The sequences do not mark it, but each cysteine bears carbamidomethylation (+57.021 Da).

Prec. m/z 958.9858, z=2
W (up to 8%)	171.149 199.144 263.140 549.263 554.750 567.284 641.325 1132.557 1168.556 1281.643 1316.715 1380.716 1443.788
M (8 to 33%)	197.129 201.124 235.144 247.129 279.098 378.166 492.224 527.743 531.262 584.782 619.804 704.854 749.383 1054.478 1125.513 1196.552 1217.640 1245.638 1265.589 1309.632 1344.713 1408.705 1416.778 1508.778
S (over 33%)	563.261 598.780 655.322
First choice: APM(ox)YYRGAQAAIVVYDI, high
Calculated monoisotopic mass: 1915.9502 Da
Explained intensity: 74%
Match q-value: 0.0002
Stretches of unproven order: A1-Q9, V14-Y15, D16-I17
Identified fragments:
* 171.149 = internal VV-CO
* 199.144 = internal VV
* 235.144 = internal VY-CO
* 247.129 = y2
* 263.140 = internal VY
* 279.098 = internal YD
* 378.166 = internal VYD
* 527.743 = b9(2+)
* 554.750 = b10-NH3(2+)
* 563.261 = b10(2+)
* 598.780 = b11(2+)
* 655.322 = b12(2+)
* 704.854 = b13(2+)
* 1054.478 = b9
* 1125.513 = b10
* 1132.557 = b11-CH4SO
* 1168.556 = a11
* 1196.552 = b11
* 1245.638 = b12-CH4SO
* 1281.643 = a12
* 1309.632 = b12
* 1344.713 = b13-CH4SO
* 1380.716 = a13
* 1408.705 = b13

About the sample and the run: Measurement was carried out with no protease digestion. For these measurements the instrument was Q Exactive.